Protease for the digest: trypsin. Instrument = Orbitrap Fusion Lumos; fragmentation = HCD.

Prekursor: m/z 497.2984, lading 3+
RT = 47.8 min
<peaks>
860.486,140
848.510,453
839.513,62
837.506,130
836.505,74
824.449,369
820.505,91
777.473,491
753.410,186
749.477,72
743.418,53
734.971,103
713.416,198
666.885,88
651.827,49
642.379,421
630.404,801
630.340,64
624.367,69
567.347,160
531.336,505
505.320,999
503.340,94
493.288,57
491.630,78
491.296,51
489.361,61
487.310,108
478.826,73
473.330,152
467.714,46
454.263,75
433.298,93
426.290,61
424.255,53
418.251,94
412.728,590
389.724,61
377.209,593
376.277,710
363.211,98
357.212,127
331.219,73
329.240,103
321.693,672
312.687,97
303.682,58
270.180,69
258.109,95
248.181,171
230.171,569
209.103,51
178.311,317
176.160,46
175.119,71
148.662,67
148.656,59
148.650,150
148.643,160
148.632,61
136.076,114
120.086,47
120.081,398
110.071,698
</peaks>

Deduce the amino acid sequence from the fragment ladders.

Precursor (3+) at m/z 497.2984: neutral mass 1488.873 Da.

y ladder, starting at 19.018 for water plus a proton, read from the C-terminus:
y1 376.277: +357.259 = K(+229.16)
y2 505.320: +129.043 = E
y3 642.379: +137.059 = H
y4 713.416: +71.037 = A
y5 860.486: +147.070 = F
Subtracting the last y ion from MH+: 629.39 = an unresolved gap

Here is the b series, read from the N-terminus and starting from a proton (1.007):
b1 331.219: +330.212 = T with the terminal +229.16
b2 418.251: +87.032 = S
b3 531.336: +113.085 = L/I
b4 630.404: +99.068 = V
b5 777.473: +147.069 = F
b6 848.510: +71.037 = A
From the final b ion to the full peptide (MH+, water subtracted): 623.36 = an unresolved gap

Record: peptide (tmt)-TSIVFAHEK(tmt), matched; mass 1488.871 Da, calculated. These steps cannot tell L from I.

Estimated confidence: 99%
Annotated peaks: y2 505.32; b4 630.40; y1 376.28; Imm-H 110.07; y3++ 321.69; tag ion 230.17; b3 531.34; b5 777.47; b6 848.51; y3 642.38; Imm-F 120.08; y4 713.42; y5 860.49; y4++ 357.21; y2-H2O 487.31; y3-H2O++ 312.69; a3 503.34; b2 418.25; p-H2O+++ isotope 491.63; b1 331.22; a5 749.48; y3-H2O 624.37; b7++ 493.29; internal AH 209.10; p-H2O+++ 491.30